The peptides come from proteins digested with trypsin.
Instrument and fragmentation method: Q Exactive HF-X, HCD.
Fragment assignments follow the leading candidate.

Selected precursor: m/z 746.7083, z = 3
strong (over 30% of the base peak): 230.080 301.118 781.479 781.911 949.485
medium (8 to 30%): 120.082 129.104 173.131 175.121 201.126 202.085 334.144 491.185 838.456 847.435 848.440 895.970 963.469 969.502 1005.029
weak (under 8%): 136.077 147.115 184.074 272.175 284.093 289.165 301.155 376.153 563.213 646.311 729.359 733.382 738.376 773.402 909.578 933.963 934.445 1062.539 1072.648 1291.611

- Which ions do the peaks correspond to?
  175.121 y1 | 272.175 y2 | 781.479 y7 | 909.578 y8 | 1072.648 y9 | 733.382 y12++ | 781.911 y13++ | 838.456 y14++ | 895.970 y15++ | 969.502 y16++ | 1005.029 y17++ | 1062.539 y18++ | 230.080 b2 | 301.118 b3 | 563.213 b5 | 773.402 y13-NH3++ | 284.093 b3-NH3 | 202.085 a2 | 334.144 int(DAF) | 376.153 int(PYD) | 491.185 int(PYDD) | 120.082 immonium F | 136.077 immonium Y

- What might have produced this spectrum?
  {"NDAFDLPYDDYKPNVAKPR": "99%"}

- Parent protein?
  HD domain-containing protein (KII88_07120, A0AB35G0I7, Leuconostoc gelidum), residues 360 to 378; the same sequence is also encoded elsewhere (other genes: 1).

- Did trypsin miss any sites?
  None were missed.

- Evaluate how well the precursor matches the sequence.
  Calculated m/z: 746.6990; error: +12.4 ppm.